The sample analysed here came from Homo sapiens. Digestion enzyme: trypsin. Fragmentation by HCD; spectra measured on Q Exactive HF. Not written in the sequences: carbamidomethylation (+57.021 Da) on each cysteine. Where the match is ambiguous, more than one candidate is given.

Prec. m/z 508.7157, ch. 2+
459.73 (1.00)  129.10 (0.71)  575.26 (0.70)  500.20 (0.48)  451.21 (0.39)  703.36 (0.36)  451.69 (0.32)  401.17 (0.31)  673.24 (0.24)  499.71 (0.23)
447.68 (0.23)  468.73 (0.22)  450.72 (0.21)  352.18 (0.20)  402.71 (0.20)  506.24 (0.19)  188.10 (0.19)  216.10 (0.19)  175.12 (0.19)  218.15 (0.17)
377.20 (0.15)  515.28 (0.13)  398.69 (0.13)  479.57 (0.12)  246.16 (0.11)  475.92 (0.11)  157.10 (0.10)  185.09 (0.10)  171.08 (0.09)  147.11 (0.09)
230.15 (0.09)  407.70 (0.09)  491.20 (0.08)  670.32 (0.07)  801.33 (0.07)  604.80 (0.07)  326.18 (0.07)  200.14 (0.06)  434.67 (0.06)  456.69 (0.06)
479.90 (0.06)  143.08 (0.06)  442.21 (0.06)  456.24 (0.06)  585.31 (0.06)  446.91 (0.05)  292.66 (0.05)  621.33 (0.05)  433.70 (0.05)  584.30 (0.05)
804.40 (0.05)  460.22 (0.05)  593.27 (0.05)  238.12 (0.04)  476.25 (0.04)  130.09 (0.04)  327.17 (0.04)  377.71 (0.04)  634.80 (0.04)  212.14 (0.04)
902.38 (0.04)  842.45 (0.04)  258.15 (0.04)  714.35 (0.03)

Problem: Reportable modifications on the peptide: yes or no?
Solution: Yes, this peptide carries phosphorylation on S4.

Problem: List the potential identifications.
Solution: NTKS[Phospho]EMAR
Reliability: very strong

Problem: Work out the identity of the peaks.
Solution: 175.12 y1, 188.10 a2, 212.14 int(TK-H2O), 216.10 b2, 230.15 int(TK), 246.16 y2, 326.18 b3-H2O, 327.17 b3-NH3, 352.18 y6-H3PO4 2+, 377.20 y3, 401.17 y6 2+, 402.71 y7-H3PO4 2+, 451.69 y7 2+, 459.73 parent-H3PO4 2+, 499.71 parent-H2O 2+, 500.20 parent-NH3 2+, 506.24 y4, 575.26 y5-H3PO4, 673.24 y5, 703.36 y6-H3PO4, 801.33 y6, 804.40 y7-H3PO4, 902.38 y7

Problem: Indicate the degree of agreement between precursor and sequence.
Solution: The calculated m/z equals 508.7152; accordingly, the error equals +1.0 ppm.

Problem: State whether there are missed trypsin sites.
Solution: Yes, 1; the enzyme did not cut after K3.

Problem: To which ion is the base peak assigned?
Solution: Peak at m/z 459.73, assigned parent-H3PO4 2+: the whole peptide after loss of phosphoric acid.

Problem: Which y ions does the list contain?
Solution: y1, y2, y3, y4, y5, y6 and y7.